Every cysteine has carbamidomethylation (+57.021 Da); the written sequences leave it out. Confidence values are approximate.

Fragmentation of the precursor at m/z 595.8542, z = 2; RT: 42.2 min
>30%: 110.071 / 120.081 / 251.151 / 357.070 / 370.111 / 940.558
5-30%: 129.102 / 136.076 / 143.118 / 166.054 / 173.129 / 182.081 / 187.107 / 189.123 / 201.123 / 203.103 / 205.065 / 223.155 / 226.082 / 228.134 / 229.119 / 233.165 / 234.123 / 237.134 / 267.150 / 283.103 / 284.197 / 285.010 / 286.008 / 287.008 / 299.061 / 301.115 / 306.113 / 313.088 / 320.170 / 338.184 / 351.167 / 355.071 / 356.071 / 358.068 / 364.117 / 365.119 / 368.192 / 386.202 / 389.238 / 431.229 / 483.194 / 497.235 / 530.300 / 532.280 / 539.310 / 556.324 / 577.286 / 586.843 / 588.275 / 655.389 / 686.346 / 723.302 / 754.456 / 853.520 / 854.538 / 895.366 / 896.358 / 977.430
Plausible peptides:
1) LHSVVVGPGLGR: very high
Modifications: none
Elemental formula: C53H91N17O14
Monoisotopic mass: 1189.6931 Da
Precursor mass error: +0.6 ppm
Share of listed intensity explained: 34%
Backbone bonds with an ion: 6 of 11
From protein: ATP-dependent (S)-NAD(P)H-hydrate dehydratase (naxd, F1Q575)
Protein positions: 128-139
Species: Danio rerio
Residues the ladder does not order: G7-R12
What each peak is:
| m/z | ion |
|---|---|
| 940.558 | y10 |
| 251.151 | b2 |
| 110.071 | H immonium |
| 655.389 | y7 |
| 853.520 | y9 |
| 754.456 | y8 |
| 556.324 | y6 |
| 539.310 | y11^2+ |
| 338.184 | b3 |
| 228.134 | internal GLG |
| 223.155 | a2 |
| 586.843 | parent-18^2+ |
| 320.170 | b3-18 |
| 530.300 | y11-18^2+ |

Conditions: The material is from Danio rerio. Experimental condition: material: gut; genotype: wild type. Peptides were generated by digestion with trypsin. The instrument was Orbitrap Exploris 480, and the fragmentation method was HCD.